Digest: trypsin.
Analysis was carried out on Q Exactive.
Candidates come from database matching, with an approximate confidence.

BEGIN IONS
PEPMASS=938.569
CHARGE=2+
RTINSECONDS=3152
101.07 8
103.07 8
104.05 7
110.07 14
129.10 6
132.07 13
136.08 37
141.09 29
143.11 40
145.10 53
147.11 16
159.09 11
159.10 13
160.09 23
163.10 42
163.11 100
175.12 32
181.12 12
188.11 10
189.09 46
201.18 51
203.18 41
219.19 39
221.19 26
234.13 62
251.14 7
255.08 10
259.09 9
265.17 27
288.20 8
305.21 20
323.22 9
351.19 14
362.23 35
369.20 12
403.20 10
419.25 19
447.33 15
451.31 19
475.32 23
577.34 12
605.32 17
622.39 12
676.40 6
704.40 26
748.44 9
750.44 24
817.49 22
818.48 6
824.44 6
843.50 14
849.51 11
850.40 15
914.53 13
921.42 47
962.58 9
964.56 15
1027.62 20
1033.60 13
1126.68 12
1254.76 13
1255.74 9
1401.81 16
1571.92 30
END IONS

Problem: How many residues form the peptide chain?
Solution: The peptide is 15 residues long.

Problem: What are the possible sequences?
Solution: (itraq8)-GLFQVLAGGTVLQLR
Estimated probability: 0.99
Competing matches: -

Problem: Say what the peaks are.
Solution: imm Q = 101.07, y1 = 175.12, y2 = 288.20, whole tag = 305.21, b1 = 362.23, a2 = 447.33, b2 = 475.32, b3 = 622.39, b4 = 750.44, y8 = 843.50, b5 = 849.51, y9 = 914.53, b6 = 962.58, y10 = 1027.62, y11 = 1126.68, y12 = 1254.76, y13 = 1401.81, b13-NH3 = 1571.92

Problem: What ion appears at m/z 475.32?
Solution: It is b2 at m/z 475.32: the first 2 residues (GL), charge 1+.

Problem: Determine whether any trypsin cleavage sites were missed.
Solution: No, none.

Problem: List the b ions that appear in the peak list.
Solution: b1, b2, b3, b4, b5 and b6.